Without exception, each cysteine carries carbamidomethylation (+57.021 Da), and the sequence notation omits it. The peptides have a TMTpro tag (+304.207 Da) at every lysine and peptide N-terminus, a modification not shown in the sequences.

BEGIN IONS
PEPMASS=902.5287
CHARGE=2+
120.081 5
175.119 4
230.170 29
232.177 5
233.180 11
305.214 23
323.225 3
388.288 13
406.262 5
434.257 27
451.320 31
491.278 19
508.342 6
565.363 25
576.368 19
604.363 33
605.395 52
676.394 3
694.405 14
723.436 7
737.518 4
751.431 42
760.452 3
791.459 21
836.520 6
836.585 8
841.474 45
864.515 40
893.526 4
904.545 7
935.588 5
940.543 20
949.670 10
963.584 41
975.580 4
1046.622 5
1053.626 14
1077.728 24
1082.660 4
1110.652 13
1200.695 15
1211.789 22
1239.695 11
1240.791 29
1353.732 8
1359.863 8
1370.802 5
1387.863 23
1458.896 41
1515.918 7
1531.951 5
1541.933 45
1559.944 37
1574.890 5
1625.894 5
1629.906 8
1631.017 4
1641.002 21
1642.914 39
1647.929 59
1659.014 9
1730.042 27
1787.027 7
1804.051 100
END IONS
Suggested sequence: EGIFLVFENK
Estimated probability: 0.99
Next best: nothing close
Mods: only the fixed ones
Error: +0.0 ppm
Intensity explained: 49%
Bonds covered: 9 of 9
Source protein: AMP deaminase (AMPD3, A0A9F5J1R5)
Fragment ions: 451.320: y1 | 565.363: y2 | 694.405: y3 | 841.474: y4 | 940.543: y5 | 1053.626: y6 | 1200.695: y7 | 1370.802: y9 | 434.257: b1 | 491.278: b2 | 604.363: b3 | 751.431: b4 | 864.515: b5 | 963.584: b6 | 1110.652: b7 | 1239.695: b8 | 1353.732: b9 | 676.394: y3-H2O | 406.262: a1 | 576.368: a3 | 723.436: a4 | 836.520: a5 | 935.588: a6 | 1082.660: a7 | 893.526: prec-H2O++ | 1804.051: prec | 120.081: imm F | 305.214: whole tag

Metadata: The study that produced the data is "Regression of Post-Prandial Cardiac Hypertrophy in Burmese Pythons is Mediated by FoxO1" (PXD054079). Sampled organism(s): Python bivittatus. Sample conditions: material: heart ventricle tissue; mixed: pooled feeding timepoints (TMT multiplex). Enzyme: trypsin. Instrument for these spectra: Q Exactive HF-X. Charge deconvolution was applied to those fragments whose charge was readable.